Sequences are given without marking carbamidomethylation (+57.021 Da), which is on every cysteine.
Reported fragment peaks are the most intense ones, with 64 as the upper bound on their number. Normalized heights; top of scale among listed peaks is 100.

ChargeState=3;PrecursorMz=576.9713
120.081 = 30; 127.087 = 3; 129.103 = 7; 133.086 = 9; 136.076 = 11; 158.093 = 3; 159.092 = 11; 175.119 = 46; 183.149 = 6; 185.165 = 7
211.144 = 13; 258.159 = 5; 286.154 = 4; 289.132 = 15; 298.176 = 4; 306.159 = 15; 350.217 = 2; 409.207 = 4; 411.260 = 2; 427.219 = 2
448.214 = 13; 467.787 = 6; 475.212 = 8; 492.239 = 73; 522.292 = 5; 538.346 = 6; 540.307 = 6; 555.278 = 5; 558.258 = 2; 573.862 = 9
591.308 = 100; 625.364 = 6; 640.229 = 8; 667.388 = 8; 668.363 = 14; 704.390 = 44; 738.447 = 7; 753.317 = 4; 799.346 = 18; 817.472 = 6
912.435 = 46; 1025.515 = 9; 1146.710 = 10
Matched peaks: 175.12 is y1 | 306.16 is y2 | 492.24 is y3 | 591.31 is y4 | 704.39 is y5 | 817.47 is y6 | 211.14 is b2 | 411.26 is b4 | 540.31 is b5 | 668.36 is b6 | 912.44 is b8 | 1025.52 is b9 | 158.09 is y1-NH3 | 289.13 is y2-NH3 | 475.21 is y3-NH3 | 522.29 is b5-H2O | 183.15 is a2 | 258.16 is internal VW-CO | 286.15 is internal VW | 298.18 is internal PLS | 427.22 is internal PLSE | 555.28 is internal PLSEQ | 159.09 is imm(W)
Candidates, best first:
1) IPLSEQEDLIVWMR - firm, 99%
Precursor error: +0.2 ppm
Bonds covered: 10 of 13

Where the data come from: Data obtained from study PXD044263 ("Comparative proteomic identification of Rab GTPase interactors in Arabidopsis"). Source species: Arabidopsis thaliana. Conditions of this sample: strain: Col-0; material: roots; treatment: naphthyl acetic acid; dose: 5 µM; time: 3 days after treatment (17 days growth); medium: 0.3x Murashige and Skoog, 1% sucrose, liquid; extract: anti-GFP co-immunoprecipitation of crosslinked microsomes. Proteolytic enzyme: trypsin. Instrument | Q Exactive.